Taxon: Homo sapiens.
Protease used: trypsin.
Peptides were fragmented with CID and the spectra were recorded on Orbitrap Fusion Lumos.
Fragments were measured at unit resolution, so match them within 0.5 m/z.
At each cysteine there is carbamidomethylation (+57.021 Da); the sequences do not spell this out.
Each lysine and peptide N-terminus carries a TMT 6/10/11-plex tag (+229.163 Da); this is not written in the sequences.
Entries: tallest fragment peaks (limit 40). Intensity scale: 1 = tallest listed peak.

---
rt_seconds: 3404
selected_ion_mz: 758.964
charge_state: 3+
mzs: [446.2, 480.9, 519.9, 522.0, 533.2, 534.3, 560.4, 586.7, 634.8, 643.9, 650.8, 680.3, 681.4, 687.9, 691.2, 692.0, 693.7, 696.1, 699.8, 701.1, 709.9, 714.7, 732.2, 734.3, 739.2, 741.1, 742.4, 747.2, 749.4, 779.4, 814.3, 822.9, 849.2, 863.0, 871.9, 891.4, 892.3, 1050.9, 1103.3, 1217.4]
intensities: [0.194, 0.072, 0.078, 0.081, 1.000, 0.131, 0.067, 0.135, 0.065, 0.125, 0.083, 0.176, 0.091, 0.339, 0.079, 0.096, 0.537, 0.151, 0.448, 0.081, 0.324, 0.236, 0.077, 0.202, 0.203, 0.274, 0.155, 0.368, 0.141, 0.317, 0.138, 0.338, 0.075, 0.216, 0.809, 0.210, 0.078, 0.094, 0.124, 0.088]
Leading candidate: S(+79.97)ANNT(+79.97)PENS(+79.97)PNFPNFR, fairly high
Modifications: phosphorylation on S1, phosphorylation on T5 and phosphorylation on S9 | Formula: C85[13C]4H135N25[15N]O38P3 | Calculated monoisotopic mass: 2273.8748 Da | Matched intensity: 61% | Cleavages seen: 8 of 15 | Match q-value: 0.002 | Source protein: Bromodomain adjacent to zinc finger domain protein 1A (BAZ1A, Q9NRL2) | Organism: Homo sapiens
Assigned peaks:
533.2 → y4
680.3 → y5
891.4 → y7
446.2 → y7 2+
586.7 → y9 2+
699.8 → y11 2+
696.1 → b4
1103.3 → b7
1217.4 → b8
871.9 → b12 2+
1050.9 → b15 2+
480.9 → y8-H3PO4 2+
650.8 → y11-H3PO4 2+
560.4 → b8-H3PO4 2+
643.9 → b9-H3PO4 2+
732.2 → b10-H2O 2+
749.4 → b11-H3PO4 2+
822.9 → b12-H3PO4 2+
863.0 → b12-H2O 2+
849.2 → a5
741.1 → b10 2+ or y12-H3PO4 2+
534.3 → y4 iso1
681.4 → y5 iso1
892.3 → y7 iso1